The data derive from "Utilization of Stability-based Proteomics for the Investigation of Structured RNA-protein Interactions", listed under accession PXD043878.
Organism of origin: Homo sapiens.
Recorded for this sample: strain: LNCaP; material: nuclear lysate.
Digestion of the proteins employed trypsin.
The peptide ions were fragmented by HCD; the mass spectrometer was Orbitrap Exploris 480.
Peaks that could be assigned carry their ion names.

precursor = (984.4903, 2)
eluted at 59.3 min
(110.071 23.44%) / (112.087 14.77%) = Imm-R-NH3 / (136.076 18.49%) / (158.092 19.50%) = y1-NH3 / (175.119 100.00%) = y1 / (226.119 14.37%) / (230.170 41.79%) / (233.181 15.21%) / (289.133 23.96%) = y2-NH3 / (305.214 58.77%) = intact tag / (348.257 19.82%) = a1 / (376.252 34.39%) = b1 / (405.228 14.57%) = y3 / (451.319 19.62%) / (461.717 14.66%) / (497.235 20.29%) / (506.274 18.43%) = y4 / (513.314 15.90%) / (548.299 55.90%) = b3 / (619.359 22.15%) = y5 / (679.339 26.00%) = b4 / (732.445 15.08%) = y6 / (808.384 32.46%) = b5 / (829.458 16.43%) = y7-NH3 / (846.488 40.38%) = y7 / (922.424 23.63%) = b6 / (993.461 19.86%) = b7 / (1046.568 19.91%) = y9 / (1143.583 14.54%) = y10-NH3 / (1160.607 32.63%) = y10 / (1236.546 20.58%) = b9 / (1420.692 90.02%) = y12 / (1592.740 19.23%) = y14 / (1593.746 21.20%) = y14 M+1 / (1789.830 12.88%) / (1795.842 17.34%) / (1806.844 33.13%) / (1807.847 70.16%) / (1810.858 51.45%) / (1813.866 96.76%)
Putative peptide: (tmtpro)-AGDMENAENILTVMR [99%]
PTMs: a TMTpro tag on the N-terminus | Theoretical neutral mass: 1966.9777 Da | Mass error: -5.9 ppm | Bonds covered: 12 of 14 | From protein: Leucine-rich PPR motif-containing protein, mitochondrial (LRPPRC, P42704) | Position in protein: 245-259 | Order not fixed by the main ion series: G2-D3, V13-M14